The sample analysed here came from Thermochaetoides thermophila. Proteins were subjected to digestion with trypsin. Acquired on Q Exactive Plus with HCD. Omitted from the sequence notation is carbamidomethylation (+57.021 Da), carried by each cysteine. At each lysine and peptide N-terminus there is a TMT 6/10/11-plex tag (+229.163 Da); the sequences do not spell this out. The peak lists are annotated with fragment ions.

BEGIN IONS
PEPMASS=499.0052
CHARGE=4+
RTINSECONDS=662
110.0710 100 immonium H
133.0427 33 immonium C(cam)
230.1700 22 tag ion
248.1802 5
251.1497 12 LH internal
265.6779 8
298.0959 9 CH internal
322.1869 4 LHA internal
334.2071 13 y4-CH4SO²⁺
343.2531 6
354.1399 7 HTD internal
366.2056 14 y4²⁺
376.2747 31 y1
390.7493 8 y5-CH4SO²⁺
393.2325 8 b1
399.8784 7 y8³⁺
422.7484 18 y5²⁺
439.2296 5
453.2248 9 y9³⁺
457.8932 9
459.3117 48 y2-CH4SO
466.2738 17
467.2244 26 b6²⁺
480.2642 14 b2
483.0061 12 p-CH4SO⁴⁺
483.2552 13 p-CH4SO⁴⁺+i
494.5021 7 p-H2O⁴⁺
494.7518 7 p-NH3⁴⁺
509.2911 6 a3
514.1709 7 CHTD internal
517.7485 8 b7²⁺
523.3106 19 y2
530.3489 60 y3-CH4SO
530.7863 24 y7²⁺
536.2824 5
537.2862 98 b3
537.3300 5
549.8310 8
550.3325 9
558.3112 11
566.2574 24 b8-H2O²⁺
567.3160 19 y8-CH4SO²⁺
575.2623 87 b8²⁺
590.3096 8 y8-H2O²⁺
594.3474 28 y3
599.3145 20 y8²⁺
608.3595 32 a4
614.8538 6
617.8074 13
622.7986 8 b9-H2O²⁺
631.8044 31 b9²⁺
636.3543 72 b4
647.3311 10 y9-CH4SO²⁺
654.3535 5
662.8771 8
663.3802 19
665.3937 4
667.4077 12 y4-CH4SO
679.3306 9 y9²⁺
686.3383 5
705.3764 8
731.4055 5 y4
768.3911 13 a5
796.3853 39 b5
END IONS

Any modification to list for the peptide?
Yes: oxidation on M12.

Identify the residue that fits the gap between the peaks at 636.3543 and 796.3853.
The spacing of 160.0310 matches cysteine (C) with carbamidomethylation, whose residue mass is 160.0306.

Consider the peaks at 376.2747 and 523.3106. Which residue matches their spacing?
The peaks are 147.0359 apart, matching methionine (M) with oxidation with residue mass 147.0354.

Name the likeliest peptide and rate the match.
  YSGVCHTDLHAM(+15.99)K | very strong